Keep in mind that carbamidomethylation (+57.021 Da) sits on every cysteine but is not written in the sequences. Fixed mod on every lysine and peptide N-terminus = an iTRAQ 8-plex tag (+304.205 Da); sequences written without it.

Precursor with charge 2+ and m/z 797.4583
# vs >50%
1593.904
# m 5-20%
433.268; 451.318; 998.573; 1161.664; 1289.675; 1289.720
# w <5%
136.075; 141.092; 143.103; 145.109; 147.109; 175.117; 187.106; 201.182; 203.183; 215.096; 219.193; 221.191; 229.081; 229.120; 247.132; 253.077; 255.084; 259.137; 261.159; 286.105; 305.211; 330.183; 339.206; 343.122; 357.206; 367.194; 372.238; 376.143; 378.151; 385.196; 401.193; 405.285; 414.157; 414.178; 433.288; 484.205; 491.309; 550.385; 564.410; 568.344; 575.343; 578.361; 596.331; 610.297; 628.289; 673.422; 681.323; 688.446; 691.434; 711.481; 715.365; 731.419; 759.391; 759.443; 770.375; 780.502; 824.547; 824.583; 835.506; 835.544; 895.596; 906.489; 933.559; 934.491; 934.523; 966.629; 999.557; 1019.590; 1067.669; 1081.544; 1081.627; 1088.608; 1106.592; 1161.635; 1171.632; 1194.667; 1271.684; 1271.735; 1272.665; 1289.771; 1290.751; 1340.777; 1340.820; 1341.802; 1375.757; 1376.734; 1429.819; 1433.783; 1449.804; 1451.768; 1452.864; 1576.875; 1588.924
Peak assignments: imm Y at 136.075 | y1+ at 175.117 | y2-NH3+ at 259.137 | intact tag at 305.211 | b1+ at 433.268 | a2+ at 568.344 | y5+ at 575.343 | b2+ at 596.331 | y6+ at 688.446 | b3+ at 759.391 | y7+ at 835.506 | y8+ at 998.573 | b6+ at 1106.592 | y9+ at 1161.635
Peptide call: QYYFLSVLTR
Certainty: 0.90
Theoretical neutral mass: 1592.8869 Da; Precursor error: +9.5 ppm; Explained intensity: 13%; Backbone bonds with an ion: 7 of 9; Protein: 23 kDa subunit of oxygen evolving system of photosystem II (Ahy_A07g035371, A0A445CDV1); Position in protein: 175-184; Organism: Arachis hypogaea; Order not shown by the fragments: V7-T9

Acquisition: In terms of species, the sample is from Arachis hypogaea. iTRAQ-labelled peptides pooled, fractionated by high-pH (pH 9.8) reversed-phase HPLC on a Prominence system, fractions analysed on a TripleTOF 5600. Cleavage enzyme: trypsin. The peptides were measured on TripleTOF 5600.